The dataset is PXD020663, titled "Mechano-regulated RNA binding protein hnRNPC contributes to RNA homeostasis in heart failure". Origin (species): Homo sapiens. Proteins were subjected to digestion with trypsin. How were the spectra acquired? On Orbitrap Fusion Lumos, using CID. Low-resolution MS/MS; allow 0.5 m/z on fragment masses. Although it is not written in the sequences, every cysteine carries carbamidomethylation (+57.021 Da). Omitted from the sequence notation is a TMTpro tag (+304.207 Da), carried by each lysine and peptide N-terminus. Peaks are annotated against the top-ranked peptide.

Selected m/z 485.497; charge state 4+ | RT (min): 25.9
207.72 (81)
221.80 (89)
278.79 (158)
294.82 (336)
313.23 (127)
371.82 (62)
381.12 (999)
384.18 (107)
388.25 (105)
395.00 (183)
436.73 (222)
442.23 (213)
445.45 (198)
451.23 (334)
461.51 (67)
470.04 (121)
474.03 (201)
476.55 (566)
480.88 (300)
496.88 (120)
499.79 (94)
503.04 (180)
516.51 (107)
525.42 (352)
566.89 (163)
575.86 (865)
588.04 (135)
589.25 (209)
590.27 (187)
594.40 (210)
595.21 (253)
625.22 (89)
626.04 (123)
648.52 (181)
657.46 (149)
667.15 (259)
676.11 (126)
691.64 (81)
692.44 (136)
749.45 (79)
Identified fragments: no ion series assigned
Match: no peptide assigned